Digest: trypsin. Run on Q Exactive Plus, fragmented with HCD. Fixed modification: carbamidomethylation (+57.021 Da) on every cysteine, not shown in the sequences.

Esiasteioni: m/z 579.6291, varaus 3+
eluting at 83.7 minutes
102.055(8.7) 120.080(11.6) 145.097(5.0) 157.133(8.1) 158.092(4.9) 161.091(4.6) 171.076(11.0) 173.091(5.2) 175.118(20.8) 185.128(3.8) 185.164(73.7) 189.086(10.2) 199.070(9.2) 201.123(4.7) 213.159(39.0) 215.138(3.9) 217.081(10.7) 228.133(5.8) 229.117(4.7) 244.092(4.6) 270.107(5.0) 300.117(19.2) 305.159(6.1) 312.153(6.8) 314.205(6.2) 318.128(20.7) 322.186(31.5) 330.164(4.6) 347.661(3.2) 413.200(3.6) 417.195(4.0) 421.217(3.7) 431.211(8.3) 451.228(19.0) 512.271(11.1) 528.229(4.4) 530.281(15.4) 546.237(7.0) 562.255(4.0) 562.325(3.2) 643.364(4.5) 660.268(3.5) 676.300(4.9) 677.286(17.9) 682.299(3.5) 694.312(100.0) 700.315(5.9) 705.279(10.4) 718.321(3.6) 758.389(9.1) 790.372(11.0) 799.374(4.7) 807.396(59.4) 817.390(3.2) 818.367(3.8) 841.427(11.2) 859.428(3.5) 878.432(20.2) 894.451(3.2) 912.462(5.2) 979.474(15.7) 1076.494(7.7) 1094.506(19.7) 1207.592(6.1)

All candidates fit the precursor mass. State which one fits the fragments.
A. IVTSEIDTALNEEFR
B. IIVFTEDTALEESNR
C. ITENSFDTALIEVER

Option: A; peptide: IVTSEIDTALNEEFR.

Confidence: 99%
Annotated peaks:
694.312	y5
185.164	a2
807.396	y6
213.159	b2
322.186	y2
175.118	y1
318.128	int(TSE)
878.432	y7
1094.506	y9
300.117	int(TSE-H2O)
451.228	y3
677.286	y5-NH3
979.474	y8
530.281	b5
120.080	immonium F
841.427	b8-H2O
512.271	b5-H2O
171.076	int(TS-H2O)
790.372	y6-NH3
217.081	int(SE)
189.086	int(TS)
199.070	int(SE-H2O)
758.389	b7
102.055	immonium E
431.211	y7-NH3 2+
157.133	int(AL-CO)
1076.494	y9-H2O
312.153	int(SEI-H2O)
314.205	b3
1207.592	y10
305.159	y2-NH3
228.133	int(LN)
912.462	b9-H2O
173.091	int(TA)
145.097	int(TA-CO)
676.300	y5-H2O
158.092	y1-NH3
201.123	int(VT)
229.117	int(ID)
330.164	int(SEI)
244.092	int(NE)
161.091	int(TS-CO)
643.364	b6
562.255	y4-H2O
417.195	int(VTSE)
185.128	int(AL)
347.661	y5 2+